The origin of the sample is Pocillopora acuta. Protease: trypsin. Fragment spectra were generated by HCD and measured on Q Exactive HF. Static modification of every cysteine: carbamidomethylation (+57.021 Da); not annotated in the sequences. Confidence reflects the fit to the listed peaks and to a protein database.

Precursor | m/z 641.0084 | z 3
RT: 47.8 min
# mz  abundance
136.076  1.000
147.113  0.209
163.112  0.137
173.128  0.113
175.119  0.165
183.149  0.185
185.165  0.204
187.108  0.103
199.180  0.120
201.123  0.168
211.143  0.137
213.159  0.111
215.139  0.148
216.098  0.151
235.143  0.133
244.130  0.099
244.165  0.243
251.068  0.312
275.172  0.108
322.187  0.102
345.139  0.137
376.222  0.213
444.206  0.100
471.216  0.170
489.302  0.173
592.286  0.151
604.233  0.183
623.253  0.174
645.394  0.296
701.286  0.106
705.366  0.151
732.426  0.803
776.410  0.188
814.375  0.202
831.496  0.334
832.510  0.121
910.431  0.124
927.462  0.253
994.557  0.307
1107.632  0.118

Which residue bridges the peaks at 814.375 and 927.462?
They sit 113.087 apart, and that matches leucine or isoleucine (L/I) (residue mass 113.084).

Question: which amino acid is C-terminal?
Lysine, K.

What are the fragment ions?
y1 +K = 147.113, y2 +Q = 275.172, y3 +T = 376.222, y4 +L = 489.302, y6 +GV = 645.394, y7 +S = 732.426, y8 +V = 831.496, y9 +Y = 994.557, y10 +L = 1107.632, b2 +TN = 216.098, b3 +E = 345.139, b4 +V = 444.206, b5 +C = 604.233, b6 +P = 701.286, b7 +L = 814.375, b8 +L = 927.462, b8-NH3 = 910.431, internal PL-CO = 183.149, internal VL-CO = 185.165, internal VS = 187.108, internal PL = 211.143, internal VL = 213.159, internal LT = 215.139, internal VSG = 244.130, Imm-Y = 136.076

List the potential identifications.
TNEVCPLLYVSGVLTQK, 0.99

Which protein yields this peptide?
Tight junction protein ZO-1-like (pdam_00003908, A0A3M6U6A7, Pocillopora damicornis), residues 52 to 68 (shared; other genes: 1).

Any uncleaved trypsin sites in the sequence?
There are none.